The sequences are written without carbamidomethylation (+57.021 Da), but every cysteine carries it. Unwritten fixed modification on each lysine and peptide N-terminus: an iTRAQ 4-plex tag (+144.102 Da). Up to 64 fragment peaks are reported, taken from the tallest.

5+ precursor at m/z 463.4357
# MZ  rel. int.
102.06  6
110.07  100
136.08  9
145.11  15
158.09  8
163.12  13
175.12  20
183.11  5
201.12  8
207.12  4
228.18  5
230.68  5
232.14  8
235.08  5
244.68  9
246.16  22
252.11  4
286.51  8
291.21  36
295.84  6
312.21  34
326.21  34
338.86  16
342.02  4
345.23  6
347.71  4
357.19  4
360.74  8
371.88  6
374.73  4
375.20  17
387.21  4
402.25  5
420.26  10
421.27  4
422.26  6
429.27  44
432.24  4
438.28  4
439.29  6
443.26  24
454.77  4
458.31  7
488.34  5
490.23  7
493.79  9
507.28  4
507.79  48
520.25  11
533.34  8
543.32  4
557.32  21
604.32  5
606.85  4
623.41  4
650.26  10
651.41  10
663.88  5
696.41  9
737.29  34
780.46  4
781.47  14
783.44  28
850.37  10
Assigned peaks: 102.06 = imm(E), 110.07 = imm(H), 136.08 = imm(Y), 145.11 = cleaved tag, 158.09 = y1-NH3, 175.12 = y1, 183.11 = int. LS-H2O, 201.12 = int. LS, 244.68 = b2^2, 246.16 = y2, 252.11 = int. NH, 295.84 = b5^3, 326.21 = b3^2, 338.86 = b6^3, 357.19 = y3-H2O, 371.88 = b7^3, 374.73 = b4^2, 375.20 = y3, 443.26 = b5^2, 488.34 = b2, 490.23 = y4, 507.79 = b6^2, 557.32 = b7^2, 606.85 = b8^2, 623.41 = a3, 650.26 = y5, 651.41 = b3, 663.88 = b9^2, 737.29 = y6, 850.37 = y7
Sequences that fit:
  AKYPHEVVNHLSCDEAR (confidence 0.90)
Modified residues: only the fixed ones
Theoretical neutral mass: 2312.1575 Da
Intensity explained: 59%
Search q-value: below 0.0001
Protein's organism: Mus musculus
Order not shown by the fragments: A1-K2

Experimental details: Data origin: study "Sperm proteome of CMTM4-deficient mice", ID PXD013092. Organism of origin: Mus musculus. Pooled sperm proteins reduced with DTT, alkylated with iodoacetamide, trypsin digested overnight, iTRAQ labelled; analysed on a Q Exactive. Conditions of this sample: material: sperm; itraq mix: Cmtm4 knockout and wild type. Proteolysis was carried out with trypsin. Note that the instrument was Q Exactive.